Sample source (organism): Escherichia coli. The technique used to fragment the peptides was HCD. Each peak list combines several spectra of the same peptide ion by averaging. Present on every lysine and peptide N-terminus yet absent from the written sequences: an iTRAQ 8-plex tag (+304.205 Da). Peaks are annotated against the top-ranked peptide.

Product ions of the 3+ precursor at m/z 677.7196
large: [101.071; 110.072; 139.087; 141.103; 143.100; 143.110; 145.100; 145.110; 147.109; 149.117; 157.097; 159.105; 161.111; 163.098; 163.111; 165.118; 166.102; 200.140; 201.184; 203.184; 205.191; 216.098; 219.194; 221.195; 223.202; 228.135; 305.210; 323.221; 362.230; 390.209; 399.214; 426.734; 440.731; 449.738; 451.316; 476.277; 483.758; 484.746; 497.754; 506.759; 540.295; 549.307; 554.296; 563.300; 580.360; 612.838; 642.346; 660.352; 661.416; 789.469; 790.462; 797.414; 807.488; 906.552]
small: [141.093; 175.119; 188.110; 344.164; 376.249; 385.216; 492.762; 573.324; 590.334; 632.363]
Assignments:
* 110.072 = H immonium
* 506.759 = b7++
* 451.316 = y1+
* 563.300 = b8++
* 476.277 = b2+
* 497.754 = b7-H2O++
* 660.352 = b4+
* 580.360 = y2+
* 449.738 = b6++
* 399.214 = b5++
* 305.210 = whole tag
* 807.488 = y4+
* 440.731 = b6-H2O++
* 790.462 = y4-NH3+
* 906.552 = y5+
* 362.230 = b1+
* 390.209 = b5-H2O++
* 642.346 = b4-H2O+
* 216.098 = TN internal
* 612.838 = b9++
* 554.296 = b8-H2O++
* 797.414 = b5+
* 200.140 = NL-CO internal
* 661.416 = y3-H2O+
* 101.071 = Q immonium
* 228.135 = NL internal
* 789.469 = y4-H2O+
* 632.363 = a4+
* 573.324 = b3+
Proposed sequence: GNPSHTNLVQVEK
Estimated confidence: 0.99
Chemical formula: C74[13C]14H147N25[15N]2O27 | Backbone bonds with an ion: 11 of 12 | Protein match: Dimethyl sulfoxide reductase DmsA (dmsA, P18775) | Stretches of unproven order: Q10-V11